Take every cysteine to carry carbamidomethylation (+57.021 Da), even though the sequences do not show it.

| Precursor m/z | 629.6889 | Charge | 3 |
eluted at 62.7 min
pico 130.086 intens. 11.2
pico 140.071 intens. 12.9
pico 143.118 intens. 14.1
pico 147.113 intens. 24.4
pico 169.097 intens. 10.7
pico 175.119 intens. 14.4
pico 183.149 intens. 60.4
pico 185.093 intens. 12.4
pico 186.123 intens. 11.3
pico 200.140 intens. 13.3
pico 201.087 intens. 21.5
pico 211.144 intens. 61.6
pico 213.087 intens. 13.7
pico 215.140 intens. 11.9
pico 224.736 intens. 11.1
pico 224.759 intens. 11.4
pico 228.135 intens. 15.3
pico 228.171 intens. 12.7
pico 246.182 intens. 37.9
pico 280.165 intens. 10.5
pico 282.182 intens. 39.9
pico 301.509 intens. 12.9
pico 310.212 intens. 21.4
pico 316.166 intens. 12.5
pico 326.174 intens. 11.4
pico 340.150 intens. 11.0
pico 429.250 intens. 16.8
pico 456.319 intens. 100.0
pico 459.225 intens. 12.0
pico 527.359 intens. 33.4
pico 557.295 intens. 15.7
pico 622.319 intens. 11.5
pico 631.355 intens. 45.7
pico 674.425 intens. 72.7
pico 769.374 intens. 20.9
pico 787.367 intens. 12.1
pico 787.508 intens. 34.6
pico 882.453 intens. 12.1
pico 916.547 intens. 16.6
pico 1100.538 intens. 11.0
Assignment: ETLGKEEIAEIFAPIVK (good)
Intensity explained: 74%; Bond coverage: 7 of 16; Source protein: ATP-dependent zinc metalloprotease FtsH (ftsH, A0ABY6I9C2); Location: 599-615; Precursor neutral mass: 1886.045 Da; Residues whose order the peaks leave open: E1-A9, P14-I15
Matched peaks:
y1-NH3 130.086
y1 147.113
int. AP 169.097
int. PI-CO 183.149
int. GK 186.123
int. AE 201.087
int. PI 211.144
b2-H2O 213.087
int. TL 215.140
y2-H2O 228.171
y2 246.182
int. API 282.182
int. PIV 310.212
int. FAP 316.166
b3-H2O 326.174
int. IFAP 429.250
y4 456.319
y5 527.359
y6 674.425
b7-H2O 769.374
y7 787.508
b8-H2O 882.453
y8 916.547
b10 1100.538

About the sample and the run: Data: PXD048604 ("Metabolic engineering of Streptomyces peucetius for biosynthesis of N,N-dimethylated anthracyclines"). The sample derives from Streptomyces peucetius subsp. caesius. Digestion protease: trypsin. Run on Q Exactive HF, fragmented with HCD.